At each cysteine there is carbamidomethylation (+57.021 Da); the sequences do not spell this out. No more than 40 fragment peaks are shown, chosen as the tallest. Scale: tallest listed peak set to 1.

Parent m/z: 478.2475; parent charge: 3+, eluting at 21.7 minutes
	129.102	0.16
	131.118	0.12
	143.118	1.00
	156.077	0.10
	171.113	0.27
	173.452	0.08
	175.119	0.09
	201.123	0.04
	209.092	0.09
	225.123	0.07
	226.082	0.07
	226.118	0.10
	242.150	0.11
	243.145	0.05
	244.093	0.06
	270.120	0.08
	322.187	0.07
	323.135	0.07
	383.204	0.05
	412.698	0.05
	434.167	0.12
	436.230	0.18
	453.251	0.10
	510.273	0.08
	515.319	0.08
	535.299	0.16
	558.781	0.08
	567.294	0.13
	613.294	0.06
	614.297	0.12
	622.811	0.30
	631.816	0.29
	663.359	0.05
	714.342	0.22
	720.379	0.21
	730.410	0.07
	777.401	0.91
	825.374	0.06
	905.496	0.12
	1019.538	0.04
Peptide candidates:
#1 AVENNKGGQVNFR | high, 99%
Calculated monoisotopic mass: 1431.7219 Da
Matched intensity: 69%
Bonds covered: 11 of 12
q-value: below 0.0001
Fragment ions:
| m/z | ion |
|---|---|
| 143.12 | a2 |
| 171.11 | b2 |
| 175.12 | y1 |
| 226.08 | internal EN-18 |
| 243.15 | internal NK |
| 244.09 | internal EN |
| 322.19 | y2 |
| 436.23 | y3 |
| 453.25 | y8^2 |
| 510.27 | y9^2 |
| 535.30 | y4 |
| 558.78 | y10-17^2 |
| 567.29 | y10^2 |
| 622.81 | y11-18^2 |
| 631.82 | y11^2 |
| 663.36 | y5 |
| 720.38 | y6 |
| 777.40 | y7 |
| 905.50 | y8 |
| 1019.54 | y9 |

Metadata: The study's record names Sulfurospirillum multivorans and Sulfurospirillum cavolei NBRC 109482. Sample conditions: material: cells; extract: crude extract, short SDS gel cleanup. Digestion: trypsin. Peptides were fragmented with HCD and the spectra were recorded on Orbitrap Fusion.